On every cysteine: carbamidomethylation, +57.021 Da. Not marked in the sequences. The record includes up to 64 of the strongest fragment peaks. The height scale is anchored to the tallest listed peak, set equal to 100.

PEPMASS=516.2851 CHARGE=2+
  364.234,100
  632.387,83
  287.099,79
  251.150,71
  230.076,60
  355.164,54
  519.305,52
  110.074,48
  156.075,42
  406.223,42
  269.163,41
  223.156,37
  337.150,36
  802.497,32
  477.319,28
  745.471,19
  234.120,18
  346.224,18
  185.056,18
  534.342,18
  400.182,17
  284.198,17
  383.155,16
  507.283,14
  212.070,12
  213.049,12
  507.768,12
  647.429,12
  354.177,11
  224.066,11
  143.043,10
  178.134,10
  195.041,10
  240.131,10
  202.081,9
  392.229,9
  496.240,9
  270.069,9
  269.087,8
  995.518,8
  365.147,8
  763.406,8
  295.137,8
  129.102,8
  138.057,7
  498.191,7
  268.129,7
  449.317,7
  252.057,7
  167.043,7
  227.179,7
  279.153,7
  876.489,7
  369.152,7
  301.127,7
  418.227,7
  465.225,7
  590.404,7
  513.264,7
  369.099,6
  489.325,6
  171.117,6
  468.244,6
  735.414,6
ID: DNGLLLHIH, 0.99
Modifications: none; Calculated mass: 1030.5560 Da; Precursor mass error: -0.3 ppm; Explained intensity: 67%
Identified fragments:
110.074,immonium H
156.075,y1
202.081,a2
212.070,b2-H2O
213.049,b2-NH3
230.076,b2
251.150,y2-H2O
269.087,b3-H2O
269.163,y2
270.069,b3-NH3
284.198,int. GLL
287.099,b3
364.234,int. LLH
383.155,b4-NH3
400.182,b4
406.223,y3
477.319,int. LLLH
496.240,b5-NH3
507.283,precursor-H2O²⁺
507.768,precursor-NH3²⁺
513.264,b5
519.305,y4
632.387,y5
735.414,a7
745.471,y6
763.406,b7
802.497,y7
876.489,b8

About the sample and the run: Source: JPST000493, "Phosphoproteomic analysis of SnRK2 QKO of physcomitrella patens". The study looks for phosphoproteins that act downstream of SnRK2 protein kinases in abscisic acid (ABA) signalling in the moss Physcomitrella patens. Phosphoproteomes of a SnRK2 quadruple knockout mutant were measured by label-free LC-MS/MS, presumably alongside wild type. Conditions of this sample: organism: Physcomitrella patens. enzyme=trypsin. Data were collected on TripleTOF 5600.